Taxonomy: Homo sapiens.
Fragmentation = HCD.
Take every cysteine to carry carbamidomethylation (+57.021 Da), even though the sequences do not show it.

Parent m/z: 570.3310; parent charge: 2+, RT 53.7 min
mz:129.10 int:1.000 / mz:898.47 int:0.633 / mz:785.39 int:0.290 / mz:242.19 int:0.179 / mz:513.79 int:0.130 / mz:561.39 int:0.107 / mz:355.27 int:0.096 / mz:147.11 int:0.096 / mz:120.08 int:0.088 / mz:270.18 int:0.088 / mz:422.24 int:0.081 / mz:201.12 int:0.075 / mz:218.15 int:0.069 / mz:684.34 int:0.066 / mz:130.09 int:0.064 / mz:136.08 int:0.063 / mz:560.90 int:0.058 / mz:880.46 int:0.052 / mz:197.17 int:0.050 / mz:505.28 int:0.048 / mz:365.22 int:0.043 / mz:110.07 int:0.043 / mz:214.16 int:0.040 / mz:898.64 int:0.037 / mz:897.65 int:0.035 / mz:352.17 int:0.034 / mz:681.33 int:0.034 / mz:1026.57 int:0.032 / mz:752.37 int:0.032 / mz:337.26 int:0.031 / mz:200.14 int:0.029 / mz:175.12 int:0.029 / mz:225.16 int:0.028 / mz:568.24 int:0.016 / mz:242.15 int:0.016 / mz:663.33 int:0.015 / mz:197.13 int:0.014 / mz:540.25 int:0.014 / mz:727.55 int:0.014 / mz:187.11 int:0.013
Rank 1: LKLTDFGFAK
Confidence: moderate, 70%
Not ruled out: IKLTDFGFAK [very weak, 25%]
Observed mass: 1138.647 Da
Peak identities, taking the likeliest candidate:
* 120.08 = imm. F
* 129.10 = y1-H2O
* 130.09 = y1-NH3
* 147.11 = y1
* 200.14 = y2-H2O
* 201.12 = y2-NH3
* 218.15 = y2
* 225.16 = b2-NH3
* 242.19 = b2
* 337.26 = b3-H2O
* 352.17 = int(FGF)
* 355.27 = b3
* 365.22 = y3
* 422.24 = y4
* 505.28 = y9-NH3++
* 513.79 = y9++
* 684.34 = y6
* 785.39 = y7
* 880.46 = y8-H2O
* 898.47 = y8
* 1026.57 = y9